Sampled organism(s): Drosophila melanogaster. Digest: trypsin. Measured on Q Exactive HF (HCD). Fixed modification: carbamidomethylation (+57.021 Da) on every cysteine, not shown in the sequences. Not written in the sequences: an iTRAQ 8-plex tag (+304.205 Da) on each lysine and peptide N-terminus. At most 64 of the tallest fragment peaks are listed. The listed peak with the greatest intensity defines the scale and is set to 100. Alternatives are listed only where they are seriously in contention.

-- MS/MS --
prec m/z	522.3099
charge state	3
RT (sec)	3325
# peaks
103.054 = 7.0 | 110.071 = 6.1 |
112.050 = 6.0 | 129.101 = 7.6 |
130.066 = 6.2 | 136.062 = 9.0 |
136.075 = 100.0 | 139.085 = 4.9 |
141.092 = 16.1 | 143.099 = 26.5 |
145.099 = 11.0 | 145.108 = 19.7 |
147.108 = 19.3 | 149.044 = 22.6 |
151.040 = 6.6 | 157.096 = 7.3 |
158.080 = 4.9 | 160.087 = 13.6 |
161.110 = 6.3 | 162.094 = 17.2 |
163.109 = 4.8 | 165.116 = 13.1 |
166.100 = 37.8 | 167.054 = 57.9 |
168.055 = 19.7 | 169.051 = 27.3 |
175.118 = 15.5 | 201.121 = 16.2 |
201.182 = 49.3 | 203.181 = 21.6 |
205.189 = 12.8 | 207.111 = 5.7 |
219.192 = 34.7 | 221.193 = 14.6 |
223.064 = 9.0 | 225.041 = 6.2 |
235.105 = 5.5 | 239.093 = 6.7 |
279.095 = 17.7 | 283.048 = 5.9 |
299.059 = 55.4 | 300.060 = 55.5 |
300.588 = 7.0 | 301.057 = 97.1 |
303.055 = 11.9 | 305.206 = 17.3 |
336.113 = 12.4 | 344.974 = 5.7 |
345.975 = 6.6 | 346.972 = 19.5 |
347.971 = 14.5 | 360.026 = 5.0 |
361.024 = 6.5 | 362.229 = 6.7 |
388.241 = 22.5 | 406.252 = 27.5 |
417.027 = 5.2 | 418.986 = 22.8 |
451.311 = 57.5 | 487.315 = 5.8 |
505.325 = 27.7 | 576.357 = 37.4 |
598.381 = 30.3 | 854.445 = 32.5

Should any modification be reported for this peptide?
The answer is no.

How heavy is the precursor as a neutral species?
1563.908 Da; that is (m/z − 1.00728) times 3.

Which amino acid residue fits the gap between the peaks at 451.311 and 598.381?
The separation is 147.070, consistent with phenylalanine (F) at residue mass 147.068.

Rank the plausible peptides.
1. TVAYDIFK: 99%

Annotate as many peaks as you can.
451.311 -> y1, 598.381 -> y2, 406.252 -> b1, 505.325 -> b2, 576.357 -> b3, 854.445 -> b5, 487.315 -> b2-H2O, 136.075 -> imm Y, 305.206 -> whole tag

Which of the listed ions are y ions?
y1 and y2.

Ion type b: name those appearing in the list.
b1, b2, b3 and b5.